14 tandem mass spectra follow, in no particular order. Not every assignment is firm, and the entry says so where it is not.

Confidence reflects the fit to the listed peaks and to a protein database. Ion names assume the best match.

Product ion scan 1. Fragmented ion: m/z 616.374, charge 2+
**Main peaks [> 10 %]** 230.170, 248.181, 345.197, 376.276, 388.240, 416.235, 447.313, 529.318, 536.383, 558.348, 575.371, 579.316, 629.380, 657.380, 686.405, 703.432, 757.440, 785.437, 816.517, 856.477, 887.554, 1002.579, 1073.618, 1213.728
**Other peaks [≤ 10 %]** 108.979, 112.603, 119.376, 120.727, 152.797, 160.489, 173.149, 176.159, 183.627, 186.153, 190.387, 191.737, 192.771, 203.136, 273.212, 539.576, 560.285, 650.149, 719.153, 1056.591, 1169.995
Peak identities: no assignments
Interpretation: unassigned
Neutral mass: 1230.733 Da

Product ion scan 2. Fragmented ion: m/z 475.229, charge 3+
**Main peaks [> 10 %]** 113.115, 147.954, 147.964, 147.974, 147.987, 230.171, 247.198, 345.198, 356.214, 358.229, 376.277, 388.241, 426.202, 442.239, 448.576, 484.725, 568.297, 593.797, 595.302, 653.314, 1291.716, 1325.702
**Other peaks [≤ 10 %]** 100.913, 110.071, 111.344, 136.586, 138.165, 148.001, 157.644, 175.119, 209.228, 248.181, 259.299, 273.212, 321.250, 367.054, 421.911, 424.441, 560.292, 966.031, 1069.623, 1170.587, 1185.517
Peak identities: no assignments
Interpretation: no reliable match
Neutral mass: 1422.665 Da

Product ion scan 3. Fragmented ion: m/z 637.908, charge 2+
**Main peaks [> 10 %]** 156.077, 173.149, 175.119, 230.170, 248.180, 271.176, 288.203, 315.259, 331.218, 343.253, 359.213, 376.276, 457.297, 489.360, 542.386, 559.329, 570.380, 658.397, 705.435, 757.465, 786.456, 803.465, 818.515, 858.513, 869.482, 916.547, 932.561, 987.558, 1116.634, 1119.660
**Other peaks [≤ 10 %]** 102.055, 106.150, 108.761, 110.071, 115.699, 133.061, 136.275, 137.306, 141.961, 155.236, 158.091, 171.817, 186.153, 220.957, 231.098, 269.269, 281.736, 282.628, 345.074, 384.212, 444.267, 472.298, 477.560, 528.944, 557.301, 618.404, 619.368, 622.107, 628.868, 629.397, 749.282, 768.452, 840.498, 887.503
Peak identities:
230.170	tag ion
376.276	y1
786.456	b5
489.360	y2
932.561	y6
705.435	y4
343.253	b1
315.259	a1
457.297	b2
570.380	b3
818.515	y5
542.386	a3
618.404	y3
102.055	Imm-E
768.452	b5-H2O
629.397	p-NH3^2
Interpretation: [TMT6plex]-INISEIK[TMT6plex]
Assignment confidence: 85%
Competing matches: none of these, probability 15%
Modified residues: a TMT 6/10/11-plex tag on the N-terminus and a TMT 6/10/11-plex tag on K7
Neutral mass: 1273.801 Da

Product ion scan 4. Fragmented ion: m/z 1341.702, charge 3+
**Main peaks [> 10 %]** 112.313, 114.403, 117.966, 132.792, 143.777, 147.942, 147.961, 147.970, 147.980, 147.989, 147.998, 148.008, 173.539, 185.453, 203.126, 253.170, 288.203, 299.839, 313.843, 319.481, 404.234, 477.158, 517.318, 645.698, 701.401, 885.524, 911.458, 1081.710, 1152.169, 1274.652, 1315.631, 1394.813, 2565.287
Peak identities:
911.458	y8-CH4SO
2565.287	y21-CH4SO
404.234	b2
1394.813	b12
517.318	b3
701.401	b5
288.203	y2
885.524	b7
1152.169	b18^2
Interpretation: [TMT6plex]-SSLPSIAPLALDPPDLEK[TMT6plex]EESITADPAM[Oxidation]QEDLR
Assignment confidence: 60%
Competing matches: none of these, probability 40%
Neutral mass: 4022.084 Da

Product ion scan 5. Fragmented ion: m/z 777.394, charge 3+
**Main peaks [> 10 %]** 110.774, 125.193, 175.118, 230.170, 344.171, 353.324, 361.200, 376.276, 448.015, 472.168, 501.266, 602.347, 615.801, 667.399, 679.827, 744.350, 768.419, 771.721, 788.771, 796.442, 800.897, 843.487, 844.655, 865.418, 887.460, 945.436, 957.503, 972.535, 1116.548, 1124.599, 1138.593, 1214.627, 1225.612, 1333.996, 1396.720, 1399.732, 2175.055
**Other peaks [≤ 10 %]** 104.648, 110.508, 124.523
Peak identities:
1116.548	b8
230.170	tag ion
744.350	b11^2
175.118	y1
1214.627	y9
972.535	y7
843.487	y6
771.721	p-NH3^3
679.827	b10^2
602.347	y4
361.200	y2
615.801	b9^2
800.897	b12^2
501.266	b7^2
344.171	y2-NH3
Interpretation: [TMT6plex]-TRQEEGADNQELQQLWR
Assignment confidence: 99%
Modified residues: a TMT 6/10/11-plex tag on the N-terminus
Neutral mass: 2329.160 Da

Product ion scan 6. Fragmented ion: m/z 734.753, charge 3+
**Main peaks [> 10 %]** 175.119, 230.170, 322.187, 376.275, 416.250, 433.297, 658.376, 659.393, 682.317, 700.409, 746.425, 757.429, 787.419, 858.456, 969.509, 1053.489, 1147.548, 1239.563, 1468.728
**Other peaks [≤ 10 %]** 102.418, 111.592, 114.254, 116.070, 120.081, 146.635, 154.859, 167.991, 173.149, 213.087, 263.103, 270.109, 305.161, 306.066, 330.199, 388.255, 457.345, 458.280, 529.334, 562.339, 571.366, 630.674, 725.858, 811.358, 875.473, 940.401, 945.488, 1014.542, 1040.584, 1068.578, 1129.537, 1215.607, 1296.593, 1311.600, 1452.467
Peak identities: no assignments
Interpretation: unassigned
Neutral mass: 2201.237 Da

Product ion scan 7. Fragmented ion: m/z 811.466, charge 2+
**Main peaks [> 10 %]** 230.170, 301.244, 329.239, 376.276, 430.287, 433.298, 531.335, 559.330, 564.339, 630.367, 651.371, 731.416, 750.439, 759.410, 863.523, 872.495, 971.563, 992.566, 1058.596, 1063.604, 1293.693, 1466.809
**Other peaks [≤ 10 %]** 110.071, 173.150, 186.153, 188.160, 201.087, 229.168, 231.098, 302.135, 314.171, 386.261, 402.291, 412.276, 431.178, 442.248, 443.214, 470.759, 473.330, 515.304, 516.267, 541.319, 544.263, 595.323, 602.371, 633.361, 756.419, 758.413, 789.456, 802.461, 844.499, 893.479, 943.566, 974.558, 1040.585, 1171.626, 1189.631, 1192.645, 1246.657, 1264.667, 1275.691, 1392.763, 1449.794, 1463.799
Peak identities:
230.170	tag ion
759.410	b5
651.371	y4
872.495	b6
329.239	b1
301.244	a1
559.330	b3
750.439	y5
433.298	y2
971.563	b7
630.367	b4
1293.693	y10
564.339	y3
863.523	y6
376.276	y1
430.287	b2
1063.604	y8
731.416	a5
1058.596	b8
992.566	y7
531.335	a3
844.499	a6
802.461	p-H2O^2
1040.585	b8-H2O
431.178	int. TEAE
1192.645	y9
1171.626	b9-H2O
602.371	a4
1246.657	b10
231.098	int. TE
402.291	a2
943.566	a7
302.135	int. TEA
541.319	b3-H2O
1189.631	b9
633.361	y4-H2O
201.087	int. EA
314.171	int. AEI
412.276	b2-H2O
1275.691	y10-H2O
443.214	int. EAEI
974.558	y7-H2O
Interpretation: [TMT6plex]-VTEAEIVSMGK[TMT6plex]
Assignment confidence: 99%
Modified residues: a TMT 6/10/11-plex tag on the N-terminus and a TMT 6/10/11-plex tag on K11
Neutral mass: 1620.917 Da

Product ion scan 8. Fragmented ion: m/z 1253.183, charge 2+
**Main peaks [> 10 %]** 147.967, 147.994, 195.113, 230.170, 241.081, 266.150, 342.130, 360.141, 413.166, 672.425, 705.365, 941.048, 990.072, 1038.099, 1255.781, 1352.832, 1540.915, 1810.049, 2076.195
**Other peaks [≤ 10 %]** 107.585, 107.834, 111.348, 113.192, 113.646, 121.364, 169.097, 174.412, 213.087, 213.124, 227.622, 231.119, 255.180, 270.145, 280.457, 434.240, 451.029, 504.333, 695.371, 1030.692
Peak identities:
1352.832	y9
266.150	int. APP
342.130	b3-H2O
672.425	y5
413.166	b4-H2O
1038.099	y17^2
230.170	tag ion
1810.049	y14
195.113	int. PP
360.141	b3
1540.915	y11
241.081	b2-H2O
1255.781	y8
941.048	y15^2
434.240	int. PPAPA
504.333	y3
270.145	int. TAP
169.097	int. AP
Interpretation: [Acetyl]-SETAPPAPATSTPPEK[TMT6plex]PAAGK[TMT6plex]
Assignment confidence: 90%
Modified residues: acetylation on the N-terminus, a TMT 6/10/11-plex tag on K16 and a TMT 6/10/11-plex tag on K21
Neutral mass: 2504.351 Da

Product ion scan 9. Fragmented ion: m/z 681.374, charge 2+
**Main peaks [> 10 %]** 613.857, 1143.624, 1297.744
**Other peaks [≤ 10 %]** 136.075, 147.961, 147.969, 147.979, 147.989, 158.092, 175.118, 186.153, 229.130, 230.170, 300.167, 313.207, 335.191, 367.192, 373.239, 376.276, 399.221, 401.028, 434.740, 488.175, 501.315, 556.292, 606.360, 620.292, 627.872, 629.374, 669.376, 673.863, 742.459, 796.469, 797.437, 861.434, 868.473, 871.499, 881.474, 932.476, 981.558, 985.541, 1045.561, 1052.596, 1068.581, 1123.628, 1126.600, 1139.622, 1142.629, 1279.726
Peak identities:
868.473	b6-CH4SO
230.170	tag ion
985.541	y9
175.118	y1
556.292	b3-CH4SO
797.437	b5-CH4SO
981.558	b7-CH4SO
629.374	y6
742.459	y7
1052.596	b8-CH4SO
669.376	b4-CH4SO
932.476	b6
620.292	b3
229.130	y2-NH3
300.167	y3-NH3
1123.628	b9-CH4SO
861.434	b5
158.092	y1-NH3
1045.561	b7
871.499	y8
501.315	y5
Interpretation: [TMT6plex]-M[Oxidation]NEIQAIAAR
Assignment confidence: 90%
Modified residues: a TMT 6/10/11-plex tag on the N-terminus and oxidation on M1
Neutral mass: 1360.733 Da

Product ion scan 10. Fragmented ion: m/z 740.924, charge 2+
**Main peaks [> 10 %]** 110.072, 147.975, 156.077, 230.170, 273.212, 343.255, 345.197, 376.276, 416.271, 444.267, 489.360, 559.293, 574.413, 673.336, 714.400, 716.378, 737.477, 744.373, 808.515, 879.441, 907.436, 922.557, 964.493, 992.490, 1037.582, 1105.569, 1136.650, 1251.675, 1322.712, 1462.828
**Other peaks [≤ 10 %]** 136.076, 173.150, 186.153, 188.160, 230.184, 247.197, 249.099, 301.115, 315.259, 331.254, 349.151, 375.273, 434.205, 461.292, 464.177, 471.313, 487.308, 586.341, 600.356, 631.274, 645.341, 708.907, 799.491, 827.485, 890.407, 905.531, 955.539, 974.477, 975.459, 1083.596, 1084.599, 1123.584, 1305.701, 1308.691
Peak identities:
230.170	tag ion
559.293	b3
376.276	y1
345.197	b1
992.490	b7
489.360	y2
922.557	y6
1105.569	b8
1037.582	y7
444.267	b2
1136.650	y8
416.271	a2
964.493	a7
974.477	b7-H2O
905.531	y6-NH3
434.205	int. TAFN
975.459	b7-NH3
Interpretation: [TMT6plex]-DVDTAFNLK[TMT6plex]
Assignment confidence: 25%
Competing matches: none of these, probability 75%
Neutral mass: 1479.833 Da

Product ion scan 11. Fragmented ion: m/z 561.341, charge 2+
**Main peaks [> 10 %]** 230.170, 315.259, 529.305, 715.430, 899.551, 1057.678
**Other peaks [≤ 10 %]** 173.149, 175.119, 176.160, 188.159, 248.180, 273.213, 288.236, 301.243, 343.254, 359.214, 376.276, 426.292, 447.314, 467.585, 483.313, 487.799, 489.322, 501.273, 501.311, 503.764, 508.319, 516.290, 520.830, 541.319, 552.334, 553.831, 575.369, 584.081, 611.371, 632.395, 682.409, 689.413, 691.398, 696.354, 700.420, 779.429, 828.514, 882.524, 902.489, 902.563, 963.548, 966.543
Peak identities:
315.259	a1
230.170	tag ion
529.305	b3-H2O
715.430	y6-CH4SO
343.254	b1
376.276	y1
447.314	y2
611.371	b5-CH4SO
779.429	y6
682.409	b6-CH4SO
575.369	y4
483.313	b3-CH4SO
552.334	p-H2O^2
Interpretation: [TMT6plex]-IGM[Oxidation]AGAK[TMT6plex]
Assignment confidence: 55%
Competing matches: none of these, probability 45%
Neutral mass: 1120.667 Da

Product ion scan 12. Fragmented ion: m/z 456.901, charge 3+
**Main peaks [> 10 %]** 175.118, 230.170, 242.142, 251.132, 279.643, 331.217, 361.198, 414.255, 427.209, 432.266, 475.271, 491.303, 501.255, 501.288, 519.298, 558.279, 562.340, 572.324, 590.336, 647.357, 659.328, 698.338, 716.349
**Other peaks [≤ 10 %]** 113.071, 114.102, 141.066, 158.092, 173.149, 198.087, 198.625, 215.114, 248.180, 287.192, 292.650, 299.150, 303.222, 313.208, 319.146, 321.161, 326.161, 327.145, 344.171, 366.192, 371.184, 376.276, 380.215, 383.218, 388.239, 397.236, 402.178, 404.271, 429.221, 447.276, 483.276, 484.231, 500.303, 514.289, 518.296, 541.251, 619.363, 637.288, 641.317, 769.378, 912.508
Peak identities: no assignments
Interpretation: not identified
Neutral mass: 1367.681 Da

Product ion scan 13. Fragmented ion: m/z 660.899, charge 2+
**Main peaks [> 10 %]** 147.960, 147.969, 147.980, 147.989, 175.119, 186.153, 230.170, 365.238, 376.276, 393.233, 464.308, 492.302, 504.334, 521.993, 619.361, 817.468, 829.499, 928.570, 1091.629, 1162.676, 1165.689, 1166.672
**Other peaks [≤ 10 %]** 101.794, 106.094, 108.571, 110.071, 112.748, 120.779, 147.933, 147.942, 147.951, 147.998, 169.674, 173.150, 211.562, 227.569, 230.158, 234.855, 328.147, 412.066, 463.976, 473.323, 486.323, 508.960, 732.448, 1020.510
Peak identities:
393.233	b1
829.499	y5
230.170	tag ion
492.302	b2
504.334	y2
817.468	b5
376.276	y1
365.238	a1
464.308	a2
928.570	y6
619.361	y3
732.448	y4
486.323	y2-H2O
Interpretation: [TMT6plex]-YVPLDQK[TMT6plex]
Assignment confidence: 95%
Modified residues: a TMT 6/10/11-plex tag on the N-terminus and a TMT 6/10/11-plex tag on K7
Neutral mass: 1319.783 Da

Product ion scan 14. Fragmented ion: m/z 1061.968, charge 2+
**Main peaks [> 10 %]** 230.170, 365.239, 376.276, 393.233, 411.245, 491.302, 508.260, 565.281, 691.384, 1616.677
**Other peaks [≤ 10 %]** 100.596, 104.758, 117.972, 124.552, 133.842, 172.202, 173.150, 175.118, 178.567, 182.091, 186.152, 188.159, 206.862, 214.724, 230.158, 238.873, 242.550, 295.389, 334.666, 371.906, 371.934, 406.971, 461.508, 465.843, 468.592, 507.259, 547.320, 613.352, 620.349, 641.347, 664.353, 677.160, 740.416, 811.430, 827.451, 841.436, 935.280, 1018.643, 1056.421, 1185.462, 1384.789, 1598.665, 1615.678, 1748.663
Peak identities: no assignments
Interpretation: no reliable match
Neutral mass: 2121.921 Da

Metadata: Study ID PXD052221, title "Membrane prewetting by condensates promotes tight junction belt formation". Species of origin: Canis lupus familiaris. The sample was digested using trypsin. Acquisition was done on Orbitrap Fusion Lumos.